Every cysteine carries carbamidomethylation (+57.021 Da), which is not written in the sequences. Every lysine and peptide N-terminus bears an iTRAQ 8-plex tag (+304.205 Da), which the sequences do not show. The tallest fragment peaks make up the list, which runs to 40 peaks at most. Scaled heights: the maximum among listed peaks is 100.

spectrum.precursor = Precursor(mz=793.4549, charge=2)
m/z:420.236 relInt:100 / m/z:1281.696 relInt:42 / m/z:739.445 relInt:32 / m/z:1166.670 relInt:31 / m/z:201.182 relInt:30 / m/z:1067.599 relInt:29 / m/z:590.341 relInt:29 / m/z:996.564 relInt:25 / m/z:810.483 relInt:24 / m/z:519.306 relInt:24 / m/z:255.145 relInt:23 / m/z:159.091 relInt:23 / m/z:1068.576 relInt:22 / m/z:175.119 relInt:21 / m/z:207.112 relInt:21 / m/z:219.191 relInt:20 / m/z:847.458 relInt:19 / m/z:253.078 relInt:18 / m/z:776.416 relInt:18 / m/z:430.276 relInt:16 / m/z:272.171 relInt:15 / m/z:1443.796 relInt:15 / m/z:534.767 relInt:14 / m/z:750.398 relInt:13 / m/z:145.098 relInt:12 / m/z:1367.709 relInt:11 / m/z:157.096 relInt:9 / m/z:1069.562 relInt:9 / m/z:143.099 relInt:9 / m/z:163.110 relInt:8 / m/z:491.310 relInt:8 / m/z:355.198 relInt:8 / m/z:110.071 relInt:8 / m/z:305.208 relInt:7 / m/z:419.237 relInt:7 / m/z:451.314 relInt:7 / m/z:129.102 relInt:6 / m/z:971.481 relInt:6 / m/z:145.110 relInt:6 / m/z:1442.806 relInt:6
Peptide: DVAWAPSIGLPR
Probability: 99%
Modifications: only the fixed ones
Calculated mass: 1584.8931 Da
Precursor error: +1.4 ppm
Matched intensity: 57%
Cleavages seen: 7 of 11
Protein: Protein SEC13 homolog (C7M84_022506, A0A423U6J3)
Observed mass: 1584.895 Da
Order not fixed by the main ion series: P6-L10
Fragment assignments:
159.091: immonium W
175.119: y1
255.145: y2-NH3
272.171: y2
355.198: int. PSIG
420.236: b1
491.310: a2
519.306: b2
590.341: b3
739.445: y7
776.416: b4
810.483: y8
847.458: b5
996.564: y9
1067.599: y10
1166.670: y11

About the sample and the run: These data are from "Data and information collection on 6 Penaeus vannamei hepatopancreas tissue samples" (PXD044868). The sample was taken from Penaeus vannamei. Experimental condition: material: hepatopancreas; treatment: white spot syndrome virus infection; time: 12 h post infection. Peptides were produced with trypsin as the protease. The spectra were recorded on Q Exactive HF.